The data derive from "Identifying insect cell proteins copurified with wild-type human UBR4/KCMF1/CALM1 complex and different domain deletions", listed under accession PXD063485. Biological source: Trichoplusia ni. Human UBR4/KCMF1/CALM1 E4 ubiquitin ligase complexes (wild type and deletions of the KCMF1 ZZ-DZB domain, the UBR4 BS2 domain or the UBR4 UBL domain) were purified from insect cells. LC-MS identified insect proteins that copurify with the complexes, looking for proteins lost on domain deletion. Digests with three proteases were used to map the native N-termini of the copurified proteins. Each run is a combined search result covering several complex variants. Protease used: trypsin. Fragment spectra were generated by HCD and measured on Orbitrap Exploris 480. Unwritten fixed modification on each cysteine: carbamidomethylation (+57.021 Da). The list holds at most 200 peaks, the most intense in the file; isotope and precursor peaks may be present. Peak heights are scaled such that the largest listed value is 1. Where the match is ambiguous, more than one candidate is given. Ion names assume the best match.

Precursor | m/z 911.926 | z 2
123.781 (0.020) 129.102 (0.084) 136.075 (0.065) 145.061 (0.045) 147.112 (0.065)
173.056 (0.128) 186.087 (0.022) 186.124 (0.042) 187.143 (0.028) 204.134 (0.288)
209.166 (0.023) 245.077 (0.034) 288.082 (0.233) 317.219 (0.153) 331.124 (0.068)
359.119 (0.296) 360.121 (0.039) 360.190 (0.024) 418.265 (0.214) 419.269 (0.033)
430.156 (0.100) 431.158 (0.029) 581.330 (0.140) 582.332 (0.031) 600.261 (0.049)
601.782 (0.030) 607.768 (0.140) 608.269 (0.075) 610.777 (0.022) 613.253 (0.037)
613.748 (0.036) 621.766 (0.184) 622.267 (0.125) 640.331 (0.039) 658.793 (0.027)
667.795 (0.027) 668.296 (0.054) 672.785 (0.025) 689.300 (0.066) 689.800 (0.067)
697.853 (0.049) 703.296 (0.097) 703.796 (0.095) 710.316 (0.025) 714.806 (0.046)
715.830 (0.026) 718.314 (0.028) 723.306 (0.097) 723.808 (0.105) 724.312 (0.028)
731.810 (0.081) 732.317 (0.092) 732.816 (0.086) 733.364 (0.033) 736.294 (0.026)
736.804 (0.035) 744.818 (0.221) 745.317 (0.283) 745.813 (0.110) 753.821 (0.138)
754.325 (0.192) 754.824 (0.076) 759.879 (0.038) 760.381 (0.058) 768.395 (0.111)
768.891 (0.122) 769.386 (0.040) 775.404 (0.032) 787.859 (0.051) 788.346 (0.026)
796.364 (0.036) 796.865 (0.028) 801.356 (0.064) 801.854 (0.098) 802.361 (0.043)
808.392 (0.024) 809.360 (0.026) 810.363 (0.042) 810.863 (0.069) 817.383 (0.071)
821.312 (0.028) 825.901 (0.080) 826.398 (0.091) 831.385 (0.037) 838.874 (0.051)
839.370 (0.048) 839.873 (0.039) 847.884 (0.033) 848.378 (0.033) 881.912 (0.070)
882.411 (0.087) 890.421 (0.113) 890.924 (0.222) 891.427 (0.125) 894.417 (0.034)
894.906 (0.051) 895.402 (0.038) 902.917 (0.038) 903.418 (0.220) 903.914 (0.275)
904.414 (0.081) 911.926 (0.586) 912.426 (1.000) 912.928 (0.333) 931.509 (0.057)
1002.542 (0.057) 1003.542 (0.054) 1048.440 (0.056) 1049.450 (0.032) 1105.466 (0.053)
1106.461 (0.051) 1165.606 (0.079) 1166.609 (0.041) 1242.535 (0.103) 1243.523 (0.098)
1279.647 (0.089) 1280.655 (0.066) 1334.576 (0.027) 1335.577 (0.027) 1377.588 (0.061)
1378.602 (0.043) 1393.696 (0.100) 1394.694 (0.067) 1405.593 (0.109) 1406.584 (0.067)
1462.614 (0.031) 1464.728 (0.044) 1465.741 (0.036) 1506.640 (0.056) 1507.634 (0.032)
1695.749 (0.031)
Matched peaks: 147.112 [y1 +K] | 204.134 [y2 +G] | 317.219 [y3 +I] | 418.265 [y4 +T] | 581.330 [y5 +Y] | 775.404 [y7 +GH] | 931.509 [y8 +R] | 1002.542 [y9 +A] | 1165.606 [y10 +Y] | 1279.647 [y11 +N] | 640.331 [y11²⁺] | 1393.696 [y12 +N] | 1464.728 [y13 +A] | 768.395 [y14²⁺ +A] | 825.901 [y15²⁺ +D] | 173.056 [b1 +(carb)-E] | 288.082 [b2 +D] | 359.119 [b3 +A] | 430.156 [b4 +A] | 821.312 [b7 +NNY] | 1048.440 [b9 +AR] | 1105.466 [b10 +G] | 1242.535 [b11 +H] | 621.766 [b11²⁺] | 1405.593 [b12 +Y] | 703.296 [b12²⁺] | 1506.640 [b13 +T] | 753.821 [b13²⁺] | 810.363 [b14²⁺ +I] | 838.874 [b15²⁺ +G] | 129.102 [y1-H2O] | 186.124 [y2-H2O] | 759.879 [y14-NH3²⁺] | 817.383 [y15-NH3²⁺] | 613.253 [b11-NH3²⁺] | 744.818 [b13-H2O²⁺] | 801.356 [b14-H2O²⁺] | 801.854 [b14-NH3²⁺] | 145.061 [a1] | 331.124 [a3] | 1377.588 [a12] | 902.917 [precursor-H2O²⁺] | 903.418 [precursor-NH3²⁺] | 911.926 [precursor²⁺] | 186.087 [internal AN] | 136.075 [imm Y] | 360.121 [b3 iso1] | 419.269 [y4 iso1] | 431.158 [b4 iso1] | 582.332 [y5 iso1] | 622.267 [b11²⁺ iso1] | 703.796 [b12²⁺ iso1] | 745.317 [b13-H2O²⁺ iso1] | 745.813 [b13-H2O²⁺ iso2] | 754.325 [b13²⁺ iso1] | 754.824 [b13²⁺ iso2] | 760.381 [y14-NH3²⁺ iso1] | 768.891 [y14²⁺ iso1] | 769.386 [y14²⁺ iso2] | 802.361 [b14-NH3²⁺ iso1] | 810.863 [b14²⁺ iso1] | 826.398 [y15²⁺ iso1] | 839.370 [b15²⁺ iso1] | 839.873 [b15²⁺ iso2] | 903.914 [precursor-NH3²⁺ iso1] | 904.414 [precursor-NH3²⁺ iso2] | 912.426 [precursor²⁺ iso1] | 912.928 [precursor²⁺ iso2] | 1003.542 [y9 iso1] | 1049.450 [b9 iso1] | 1106.461 [b10 iso1] | 1166.609 [y10 iso1] | 1280.655 [y11 iso1] | 1378.602 [a12 iso1] | 1394.694 [y12 iso1] | 1406.584 [b12 iso1] | 1465.741 [y13 iso1] | 1507.634 [b13 iso1]
Top hit: (carb)-EDAANNYARGHYTIGK 90%
Theoretical neutral mass: 1821.8394 Da | Cleavages seen: 15 of 15 | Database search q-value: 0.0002 | Observed mass: 1821.837 Da